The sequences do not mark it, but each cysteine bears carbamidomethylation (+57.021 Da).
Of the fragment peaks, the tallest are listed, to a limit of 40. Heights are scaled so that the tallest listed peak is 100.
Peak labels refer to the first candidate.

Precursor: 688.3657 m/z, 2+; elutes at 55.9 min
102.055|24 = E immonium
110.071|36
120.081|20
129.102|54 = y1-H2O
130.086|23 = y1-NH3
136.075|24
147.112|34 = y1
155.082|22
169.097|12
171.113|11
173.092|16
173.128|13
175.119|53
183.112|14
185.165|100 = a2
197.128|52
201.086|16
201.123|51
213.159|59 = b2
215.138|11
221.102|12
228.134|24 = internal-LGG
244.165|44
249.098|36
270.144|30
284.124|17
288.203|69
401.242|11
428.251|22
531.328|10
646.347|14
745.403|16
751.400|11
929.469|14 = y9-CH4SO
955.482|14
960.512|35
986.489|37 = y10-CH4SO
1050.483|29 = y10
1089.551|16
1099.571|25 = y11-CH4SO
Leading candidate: IVLGGGNTEQM[Oxidation]LK (probable)
PTMs: oxidation on M11
Elemental formula: C58H102N16O20S
Theoretical neutral mass: 1374.7177 Da
Error: -0.6 ppm
Share of listed intensity explained: 37%
Protein's organism: Schistosoma mansoni

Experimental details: The material is from Schistosoma mansoni. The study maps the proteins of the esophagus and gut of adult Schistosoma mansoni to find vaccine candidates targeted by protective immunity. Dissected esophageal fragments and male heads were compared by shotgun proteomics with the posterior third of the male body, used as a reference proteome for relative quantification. Experimental condition: material: male posterior third (back end); time: adult, 45 days after mouse infection; sex: male. The enzyme used for digestion was trypsin.